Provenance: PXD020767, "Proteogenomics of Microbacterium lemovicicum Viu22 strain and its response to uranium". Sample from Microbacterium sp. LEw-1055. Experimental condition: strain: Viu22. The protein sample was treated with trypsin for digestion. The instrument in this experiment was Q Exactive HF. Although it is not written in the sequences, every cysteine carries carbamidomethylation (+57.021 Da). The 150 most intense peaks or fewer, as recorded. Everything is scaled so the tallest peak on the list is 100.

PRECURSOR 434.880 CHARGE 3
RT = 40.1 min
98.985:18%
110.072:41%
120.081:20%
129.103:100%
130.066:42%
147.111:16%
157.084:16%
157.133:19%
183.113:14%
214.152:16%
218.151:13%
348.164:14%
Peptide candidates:
#1 EVHSWNQGFAK, 0.90
Molecular formula: C59H83N17O17 | Matched intensity: 66% | Cleavages seen: 3 of 10 | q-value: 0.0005 | Observed mass: 1301.618 Da | Residues whose order the peaks leave open: E1-G8
Peak labels:
129.103 → y1-H2O
110.072 → immonium H
120.081 → immonium F
147.111 → y1
183.113 → y3 2+
348.164 → b3-H2O
218.151 → y2